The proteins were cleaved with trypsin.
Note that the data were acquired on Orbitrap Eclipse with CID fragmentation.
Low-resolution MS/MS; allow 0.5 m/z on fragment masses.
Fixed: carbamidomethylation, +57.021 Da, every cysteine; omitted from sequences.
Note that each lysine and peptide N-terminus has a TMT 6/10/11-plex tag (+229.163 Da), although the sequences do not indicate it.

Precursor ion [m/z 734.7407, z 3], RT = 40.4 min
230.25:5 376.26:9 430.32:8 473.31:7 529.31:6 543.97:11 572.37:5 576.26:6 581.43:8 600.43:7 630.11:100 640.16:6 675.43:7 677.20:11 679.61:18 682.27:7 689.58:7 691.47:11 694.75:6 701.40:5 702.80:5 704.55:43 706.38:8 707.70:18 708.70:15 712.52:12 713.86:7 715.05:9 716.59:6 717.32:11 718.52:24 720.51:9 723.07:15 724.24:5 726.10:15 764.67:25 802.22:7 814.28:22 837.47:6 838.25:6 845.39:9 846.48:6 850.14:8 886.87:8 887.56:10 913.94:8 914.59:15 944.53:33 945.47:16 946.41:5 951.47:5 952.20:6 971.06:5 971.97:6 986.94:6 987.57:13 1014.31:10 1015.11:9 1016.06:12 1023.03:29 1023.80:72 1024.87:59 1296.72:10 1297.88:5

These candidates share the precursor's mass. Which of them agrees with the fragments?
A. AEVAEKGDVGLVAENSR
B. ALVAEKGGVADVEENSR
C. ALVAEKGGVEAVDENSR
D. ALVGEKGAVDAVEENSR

A.

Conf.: 0.99
Ion assignments: 376.26 -> y3, 430.32 -> b2, 529.31 -> b3, 543.97 -> b6 2+, 576.26 -> y5, 600.43 -> b4, 630.11 -> b8 2+, 675.43 -> y6, 679.61 -> b9 2+, 701.40 -> a5, 764.67 -> b11 2+, 802.22 -> y13 2+, 814.28 -> b12 2+, 837.47 -> y14 2+, 845.39 -> y8, 846.48 -> y8 isotope, 886.87 -> y15 2+, 913.94 -> b14 2+, 944.53 -> y9, 945.47 -> y9 isotope, 951.47 -> y16 2+, 971.06 -> b15 2+